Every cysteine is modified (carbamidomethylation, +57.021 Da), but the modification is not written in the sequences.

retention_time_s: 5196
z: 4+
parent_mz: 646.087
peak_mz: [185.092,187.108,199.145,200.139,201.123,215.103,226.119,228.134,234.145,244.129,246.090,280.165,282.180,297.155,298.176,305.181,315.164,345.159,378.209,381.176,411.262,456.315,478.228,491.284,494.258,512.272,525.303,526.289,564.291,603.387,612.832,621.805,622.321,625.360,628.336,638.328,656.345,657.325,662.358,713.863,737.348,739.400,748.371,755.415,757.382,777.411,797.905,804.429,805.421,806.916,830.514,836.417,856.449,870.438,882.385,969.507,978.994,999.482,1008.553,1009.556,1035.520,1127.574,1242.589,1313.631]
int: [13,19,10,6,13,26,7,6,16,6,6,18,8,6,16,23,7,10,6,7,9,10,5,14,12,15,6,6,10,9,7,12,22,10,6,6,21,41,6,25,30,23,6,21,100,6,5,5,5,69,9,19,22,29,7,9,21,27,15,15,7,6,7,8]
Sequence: VDPSIIGGMVVSIADKYVDMSVASK
ID confidence: 0.99
Molecular formula: C113H189N27O37S2 | Theoretical neutral mass: 2580.3179 Da | Backbone bonds with an ion: 18 of 24 | Source protein: Oligomycin sensitivity conferral protein (PSYICH_LOCUS4849, A0A9P0CPJ2) | Taxon: Psylliodes chrysocephalus | Order not shown by the fragments: V1-D2, P3-I5, S21-V22, S24-K25
What each peak is: y2 234.145, y3 305.181, y5 491.284, y6 622.321, y7 737.348, y8 836.417, y9 999.482, y10 1127.574, y10++ 564.291, y11 1242.589, y11++ 621.805, y12 1313.631, y12++ 657.325, y13++ 713.863, y14++ 757.382, y15++ 806.916, y16++ 856.449, y19++ 978.994, b2 215.103, b5 512.272, b6 625.360, b8 739.400, b9 870.438, b10 969.507, y14-H2O++ 748.371, y15-H2O++ 797.905, b4-H2O 381.176, b5-H2O 494.258, a2 187.108, int. PS 185.092, int. VV 199.145, int. SI 201.123, int. IGG 228.134, int. DK 244.129, int. GGM 246.090, int. PSI-H2O 280.165, int. PSI 298.176, int. ADK 315.164, int. GGMV 345.159, int. PSII 411.262, int. ADKY 478.228, int. PSIIGG 525.303

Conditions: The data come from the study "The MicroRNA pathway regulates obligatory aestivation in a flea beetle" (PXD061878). The sample originates from Psylliodes chrysocephalus. Conditions of this sample: material: whole body, adult females (pool of 4). enzyme=trypsin. How were the spectra acquired? On Q Exactive, using HCD.